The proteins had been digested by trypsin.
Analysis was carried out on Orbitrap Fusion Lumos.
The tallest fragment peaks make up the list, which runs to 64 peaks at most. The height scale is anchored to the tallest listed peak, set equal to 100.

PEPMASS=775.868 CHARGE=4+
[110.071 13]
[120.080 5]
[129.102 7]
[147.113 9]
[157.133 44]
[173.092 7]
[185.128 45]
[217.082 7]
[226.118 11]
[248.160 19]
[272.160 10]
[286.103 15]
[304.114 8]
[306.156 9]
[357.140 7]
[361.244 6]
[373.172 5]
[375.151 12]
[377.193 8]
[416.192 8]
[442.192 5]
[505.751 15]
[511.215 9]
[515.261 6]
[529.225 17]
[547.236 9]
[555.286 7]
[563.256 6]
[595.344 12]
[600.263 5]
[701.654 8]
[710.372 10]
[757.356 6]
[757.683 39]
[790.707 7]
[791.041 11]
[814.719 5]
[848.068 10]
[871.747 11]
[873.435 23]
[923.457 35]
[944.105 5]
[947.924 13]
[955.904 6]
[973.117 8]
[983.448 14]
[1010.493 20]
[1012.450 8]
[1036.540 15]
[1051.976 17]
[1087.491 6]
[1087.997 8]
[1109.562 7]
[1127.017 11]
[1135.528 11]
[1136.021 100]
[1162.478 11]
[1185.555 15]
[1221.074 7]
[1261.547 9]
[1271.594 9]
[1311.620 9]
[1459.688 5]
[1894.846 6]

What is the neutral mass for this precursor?
M = (m/z − 1.00728) × 4 = 3099.443 Da.

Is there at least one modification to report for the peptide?
Yes, the peptide has deamidation on N24.

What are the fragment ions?
y1 = 147.113, y2 = 248.160, y3 = 361.244, y5 = 595.344, y6 = 710.372, y7 = 873.435, y8 = 1010.493, y8²⁺ = 505.751, y9 = 1109.562, y9²⁺ = 555.286, y11 = 1311.620, y16 = 1894.846, y16²⁺ = 947.924, y17²⁺ = 983.448, y18²⁺ = 1051.976, y18³⁺ = 701.654, y19²⁺ = 1087.491, y20²⁺ = 1136.021, y20³⁺ = 757.683, y21²⁺ = 1185.555, y21³⁺ = 790.707, y22²⁺ = 1221.074, y23²⁺ = 1271.594, y23³⁺ = 848.068, y24³⁺ = 871.747, b2 = 185.128, b3 = 272.160, y1-H2O = 129.102, y20-H2O²⁺ = 1127.017, a2 = 157.133, int(AT) = 173.092, int(SE) = 217.082, int(SSE-H2O) = 286.103, int(SSE) = 304.114, int(PAH) = 306.156, int(EATA) = 373.172, int(ASSE) = 375.151, int(PAHA) = 377.193, int(PAHAGE) = 563.256, imm H = 110.071, imm F = 120.080, y21³⁺ 13C = 791.041, y19²⁺ 13C = 1087.997

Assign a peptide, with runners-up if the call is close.
IASSEATAVPAHAGESYFSDVHYN(+0.98)SFITK
How sure: near certain